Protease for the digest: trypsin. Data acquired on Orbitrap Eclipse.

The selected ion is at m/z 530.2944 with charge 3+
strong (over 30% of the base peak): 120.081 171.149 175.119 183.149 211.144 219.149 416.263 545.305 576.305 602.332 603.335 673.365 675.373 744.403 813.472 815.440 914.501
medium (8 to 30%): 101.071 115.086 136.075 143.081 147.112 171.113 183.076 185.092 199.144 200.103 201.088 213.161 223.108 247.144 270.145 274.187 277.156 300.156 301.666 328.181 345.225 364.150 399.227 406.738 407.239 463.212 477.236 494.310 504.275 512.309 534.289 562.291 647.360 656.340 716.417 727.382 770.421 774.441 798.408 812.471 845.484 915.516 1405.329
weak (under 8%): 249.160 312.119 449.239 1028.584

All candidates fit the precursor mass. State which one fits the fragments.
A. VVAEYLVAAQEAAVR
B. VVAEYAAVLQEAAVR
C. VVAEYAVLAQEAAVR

A, i.e. VVAEYLVAAQEAAVR. Matching the b and y ions to the spectrum gives 15 for A, 9 for B and 11 for C.

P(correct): 0.99
Explained peaks:
175.119,y1
274.187,y2
345.225,y3
416.263,y4
545.305,y5
673.365,y6
744.403,y7
815.440,y8
914.501,y9
199.144,b2
399.227,b4
562.291,b5
675.373,b6
774.441,b7
845.484,b8
656.340,y6-NH3
328.181,y6-H2O++
727.382,y7-NH3
798.408,y8-NH3
449.239,y9-NH3++
171.149,a2
115.086,internal AA-CO
143.081,internal AA
171.113,internal VA
183.076,internal AE-H2O
200.103,internal AQ
201.088,internal AE
213.161,internal LV
249.160,internal YL-CO
277.156,internal YL
300.156,internal VAE
364.150,internal AEY
477.236,internal AEYL
101.071,imm. Q
136.075,imm. Y